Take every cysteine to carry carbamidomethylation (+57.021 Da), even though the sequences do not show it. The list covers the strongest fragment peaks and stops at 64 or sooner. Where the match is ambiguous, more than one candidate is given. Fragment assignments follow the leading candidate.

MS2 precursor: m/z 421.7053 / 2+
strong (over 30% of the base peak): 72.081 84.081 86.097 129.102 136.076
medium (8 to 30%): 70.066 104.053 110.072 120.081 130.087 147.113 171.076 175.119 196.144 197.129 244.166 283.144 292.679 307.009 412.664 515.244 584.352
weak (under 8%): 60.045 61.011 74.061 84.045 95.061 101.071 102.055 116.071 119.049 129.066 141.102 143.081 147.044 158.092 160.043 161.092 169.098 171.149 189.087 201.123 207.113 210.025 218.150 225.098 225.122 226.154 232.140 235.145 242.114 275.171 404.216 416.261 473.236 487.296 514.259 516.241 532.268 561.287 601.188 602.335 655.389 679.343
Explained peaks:
147.113  y1+
218.150  y2+
275.171  y3+
404.216  y4+
532.268  y5+
679.343  y6+
129.102  y1-H2O+
130.087  y1-NH3+
201.123  y2-NH3+
514.259  y5-H2O+
515.244  y5-NH3+
283.144  a2+
84.045  E-H2O immonium
84.081  K-NH3 immonium
101.071  Q immonium
102.055  E immonium
120.081  F immonium
136.076  Y immonium
First choice: YFQEGAK 0.99
Chemical formula: C39H55N9O12; Calculated mass: 841.3970 Da; Share of listed intensity explained: 43%; Cleavages seen: 6 of 6; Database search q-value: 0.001; Observed mass: 841.396 Da

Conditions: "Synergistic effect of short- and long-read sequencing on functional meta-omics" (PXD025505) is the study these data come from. The sample: organism: human gut metagenome; material: feces; clinical group: healthy; extract: protein fraction from sequential DNA/RNA/protein extraction, in-gel tryptic digest. Cleaved with trypsin. The mass spectrometer used for acquisition was Q Exactive HF.